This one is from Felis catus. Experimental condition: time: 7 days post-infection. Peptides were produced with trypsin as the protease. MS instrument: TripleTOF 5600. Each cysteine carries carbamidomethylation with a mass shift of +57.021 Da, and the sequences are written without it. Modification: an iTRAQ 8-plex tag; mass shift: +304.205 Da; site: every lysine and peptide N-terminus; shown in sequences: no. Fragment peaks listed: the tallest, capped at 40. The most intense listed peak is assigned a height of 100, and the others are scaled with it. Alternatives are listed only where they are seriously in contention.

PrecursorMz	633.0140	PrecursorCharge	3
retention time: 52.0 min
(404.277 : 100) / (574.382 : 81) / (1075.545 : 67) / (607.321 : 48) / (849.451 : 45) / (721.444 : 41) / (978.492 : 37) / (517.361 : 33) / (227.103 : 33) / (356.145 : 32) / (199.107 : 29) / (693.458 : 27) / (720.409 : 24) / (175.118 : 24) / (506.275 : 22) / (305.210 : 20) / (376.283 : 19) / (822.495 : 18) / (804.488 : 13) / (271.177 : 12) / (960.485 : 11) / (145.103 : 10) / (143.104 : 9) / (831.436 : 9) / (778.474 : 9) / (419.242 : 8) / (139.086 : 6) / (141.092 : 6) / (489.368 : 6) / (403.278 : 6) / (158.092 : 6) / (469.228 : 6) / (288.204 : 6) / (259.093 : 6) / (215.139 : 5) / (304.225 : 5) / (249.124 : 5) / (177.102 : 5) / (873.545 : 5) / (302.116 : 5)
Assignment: VLGFTPEEITSMLR
Confidence in the match: 99%
Modified residues: only the fixed ones
Bonds covered: 13 of 13
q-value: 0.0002
Protein: Myosin heavy chain 14 (MYH14, A0ABI8A7B1)
Position in protein: 362-375
Precursor neutral mass: 1896.020 Da
Order taken from the database: none
Fragment ions: 158.092: y1-17; 175.118: y1; 199.107: internal-TP; 215.139: internal-IT; 227.103: internal-PE; 249.124: internal-FT; 259.093: internal-EE; 271.177: y2-17; 288.204: y2; 305.210: tag ion; 356.145: internal-PEE; 376.283: a1; 404.277: b1; 419.242: y3; 469.228: internal-PEEI; 489.368: a2; 506.275: y4; 517.361: b2; 574.382: b3; 607.321: y5; 693.458: a4; 720.409: y6; 721.444: b4; 804.488: b5-18; 822.495: b5; 831.436: y7-18; 849.451: y7; 960.485: y8-18; 978.492: y8; 1075.545: y9